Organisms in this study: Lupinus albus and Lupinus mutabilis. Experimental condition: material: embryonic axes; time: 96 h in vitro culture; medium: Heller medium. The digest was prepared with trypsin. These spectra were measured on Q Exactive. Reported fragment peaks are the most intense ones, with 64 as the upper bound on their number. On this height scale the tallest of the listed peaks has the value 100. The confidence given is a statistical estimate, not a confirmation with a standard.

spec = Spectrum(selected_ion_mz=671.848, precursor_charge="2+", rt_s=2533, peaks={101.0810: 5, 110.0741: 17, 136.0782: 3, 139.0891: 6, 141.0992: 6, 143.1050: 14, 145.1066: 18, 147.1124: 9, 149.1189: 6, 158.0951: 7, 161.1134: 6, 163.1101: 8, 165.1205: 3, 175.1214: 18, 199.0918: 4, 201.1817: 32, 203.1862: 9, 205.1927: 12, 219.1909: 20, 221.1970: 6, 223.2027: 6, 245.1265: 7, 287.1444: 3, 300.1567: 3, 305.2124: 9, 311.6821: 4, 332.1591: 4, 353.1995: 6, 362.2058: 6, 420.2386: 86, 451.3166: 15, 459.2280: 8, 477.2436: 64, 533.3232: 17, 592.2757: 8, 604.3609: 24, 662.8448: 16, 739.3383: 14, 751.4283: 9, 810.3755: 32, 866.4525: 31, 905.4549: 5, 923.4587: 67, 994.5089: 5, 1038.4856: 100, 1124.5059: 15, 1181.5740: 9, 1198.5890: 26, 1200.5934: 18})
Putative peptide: (itraq8)-DIAFDQSSR
Conf.: near certain
Modified residues: an iTRAQ 8-plex tag on the N-terminus; Formula: C50[13C]7H91N16[15N]O20; Cleavages seen: 7 of 8; Protein match: Putative chaperonin Cpn60/TCP-1 family, groEL-like apical domain, groEL-like equatorial (Lalb_Chr01g0004471, A0A6A5PU04); Location: 51-59; Observed mass: 1341.681 Da
Matched peaks:
158.0951,y1-NH3
175.1214,y1
245.1265,y2-NH3
305.2124,cleaved tag
332.1591,y3-NH3
420.2386,b1
459.2280,y4-H2O
477.2436,y4
533.3232,b2
592.2757,y5
604.3609,b3
662.8448,precursor-H2O²⁺
739.3383,y6
751.4283,b4
810.3755,y7
866.4525,b5
905.4549,y8-H2O
923.4587,y8
994.5089,b6